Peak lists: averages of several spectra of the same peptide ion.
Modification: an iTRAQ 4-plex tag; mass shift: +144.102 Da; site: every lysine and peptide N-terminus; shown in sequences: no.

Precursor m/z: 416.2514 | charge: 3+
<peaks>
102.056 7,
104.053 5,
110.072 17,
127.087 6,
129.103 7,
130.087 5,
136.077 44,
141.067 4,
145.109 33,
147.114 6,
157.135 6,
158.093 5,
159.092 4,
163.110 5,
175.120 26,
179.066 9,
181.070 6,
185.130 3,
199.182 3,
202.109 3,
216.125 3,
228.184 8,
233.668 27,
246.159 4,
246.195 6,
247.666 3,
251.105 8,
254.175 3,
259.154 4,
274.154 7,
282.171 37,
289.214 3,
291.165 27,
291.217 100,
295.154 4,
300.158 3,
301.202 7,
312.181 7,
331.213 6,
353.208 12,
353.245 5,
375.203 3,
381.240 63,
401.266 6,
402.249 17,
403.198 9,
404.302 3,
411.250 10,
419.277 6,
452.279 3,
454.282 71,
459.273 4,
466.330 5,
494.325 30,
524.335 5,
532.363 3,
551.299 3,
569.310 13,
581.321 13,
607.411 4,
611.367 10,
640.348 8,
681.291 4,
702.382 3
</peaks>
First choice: HVILADYK
How sure: 0.99
Alternatives: none in contention
Monoisotopic mass: 1245.7325 Da; Matched intensity: 57%; Residues the ladder does not order: none
Identified fragments: {"110.072": "imm H", "136.077": "imm Y", "145.109": "tag ion", "157.135": "internal-LA-CO", "185.130": "internal-LA", "247.666": "b3^2", "254.175": "a1", "282.171": "b1", "291.217": "y1", "300.158": "internal-LAD", "353.245": "a2", "381.240": "b2", "454.282": "y2", "466.330": "a3", "494.325": "b3", "551.299": "y3-H2O", "569.310": "y3", "607.411": "b4", "640.348": "y4"}

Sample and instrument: Sample origin: Plasmodium falciparum. Peptide fragmentation: HCD.